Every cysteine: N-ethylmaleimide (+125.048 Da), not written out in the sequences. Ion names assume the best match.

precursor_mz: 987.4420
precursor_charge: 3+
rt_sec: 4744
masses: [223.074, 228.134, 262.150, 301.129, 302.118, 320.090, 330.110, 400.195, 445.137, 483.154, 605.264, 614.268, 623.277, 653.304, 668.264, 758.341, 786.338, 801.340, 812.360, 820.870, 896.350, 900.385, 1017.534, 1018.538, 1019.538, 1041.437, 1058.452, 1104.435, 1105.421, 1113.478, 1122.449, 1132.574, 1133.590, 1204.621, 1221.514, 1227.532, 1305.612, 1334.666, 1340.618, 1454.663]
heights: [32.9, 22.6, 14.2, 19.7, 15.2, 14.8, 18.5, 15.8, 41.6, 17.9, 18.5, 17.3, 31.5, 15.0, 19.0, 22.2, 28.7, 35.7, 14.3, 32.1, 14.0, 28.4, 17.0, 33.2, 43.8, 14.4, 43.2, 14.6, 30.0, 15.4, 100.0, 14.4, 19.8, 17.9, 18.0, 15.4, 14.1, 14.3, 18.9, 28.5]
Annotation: 223.07 y2; 228.13 int NI; 301.13 int NW; 302.12 a2; 320.09 y3-NH3; 330.11 b2; 400.20 int NWV; 445.14 b3; 483.15 y4-NH3; 605.26 b10-H2O++; 614.27 b10++; 668.26 y6; 801.34 b6; 812.36 b13-NH3++; 820.87 b13++; 896.35 y10; 1058.45 y12-CH4SO; 1104.44 y12-H2O; 1105.42 y12-NH3; 1113.48 b9; 1122.45 y12; 1221.51 y13; 1227.53 b10; 1340.62 b11; 1454.66 b12
Likeliest peptide: TCDIKDPSQNINWVVPEGGGGPAYNGM[Oxidation]
Probability correct: 0.99
Also possible: none close
Monoisotopic mass: 2959.3117 Da | Bonds covered: 13 of 26 | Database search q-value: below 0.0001 | From protein: Electron transfer flavoprotein-ubiquinone oxidoreductase, mitochondrial (Etfdh, Q6UPE1) | Position in protein: 590-616 | Precursor neutral mass: 2959.304 Da | Stretches of unproven order: T1-C2, I4-D6, P7-Q9, P16-E17, P22-N25, G26-M27

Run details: Species of origin: Rattus norvegicus. Recorded for this sample: material: cardiac mitochondria; treatment: ex vivo ischemia-reperfusion; medium: hyperglycemic Krebs-Henseleit buffer. Enzyme: trypsin. Measurements were performed with Q Exactive HF as the instrument.